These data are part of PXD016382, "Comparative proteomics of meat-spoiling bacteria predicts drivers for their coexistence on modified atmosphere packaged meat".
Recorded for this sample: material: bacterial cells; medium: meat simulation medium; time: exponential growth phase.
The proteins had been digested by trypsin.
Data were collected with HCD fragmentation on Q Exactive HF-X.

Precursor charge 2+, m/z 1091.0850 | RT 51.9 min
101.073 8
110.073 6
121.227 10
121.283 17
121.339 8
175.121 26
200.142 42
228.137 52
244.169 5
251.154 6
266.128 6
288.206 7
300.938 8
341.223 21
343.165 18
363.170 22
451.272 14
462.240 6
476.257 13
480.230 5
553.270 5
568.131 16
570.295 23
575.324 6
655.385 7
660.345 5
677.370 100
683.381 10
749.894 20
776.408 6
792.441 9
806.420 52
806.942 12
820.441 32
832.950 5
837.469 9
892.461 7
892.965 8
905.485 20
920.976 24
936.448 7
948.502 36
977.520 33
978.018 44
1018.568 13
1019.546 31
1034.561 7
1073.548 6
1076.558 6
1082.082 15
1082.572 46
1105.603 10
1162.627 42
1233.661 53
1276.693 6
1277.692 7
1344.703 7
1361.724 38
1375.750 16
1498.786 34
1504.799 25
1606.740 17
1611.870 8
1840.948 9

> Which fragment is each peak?
175.12	y1 +R
288.21	y2 +L
451.27	y3 +Y
677.37	y5 +PE
806.42	y6 +E
905.49	y7 +V
1018.57	y8 +L
1105.60	y9 +S
1162.63	y10 +G
1233.66	y11 +A
1361.72	y12 +Q
1498.79	y13 +H
749.89	y13^2
1611.87	y14 +I
892.46	y16^2 +GD
1840.95	y17 +G
920.98	y17^2
977.52	y18^2 +I
228.14	b2 +NI
341.22	b3 +I
570.30	b6 +GGD
683.38	b7 +I
820.44	b8 +H
948.50	b9 +Q
1019.55	b10 +A
1076.56	b11 +G
1375.75	b14 +SLV
1504.80	b15 +E
660.35	y5-NH3
1344.70	y12-NH3
553.27	b6-NH3
200.14	a2
655.39	a7
1082.08	precursor-H2O^2
1082.57	precursor-NH3^2
251.15	internal IH
266.13	internal HQ
343.17	internal IGGD
101.07	imm. Q
110.07	imm. H
892.97	y16^2 iso1
978.02	y18^2 iso1

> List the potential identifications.
NIIGGDIHQAGSLVEPEYLR
Estimated confidence: 0.99
Competing matches: none close

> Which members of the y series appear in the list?
y1, y2, y3, y5, y6, y7, y8, y9, y10, y11, y12, y13, y14, y16, y17 and y18.

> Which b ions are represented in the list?
b2, b3, b6, b7, b8, b9, b10, b11, b14 and b15.

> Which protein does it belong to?
Alanine--tRNA ligase (alaS, A0AB35G0M1, Leuconostoc gelidum), residues 593 to 612 (other genes whose proteins hold it: 1).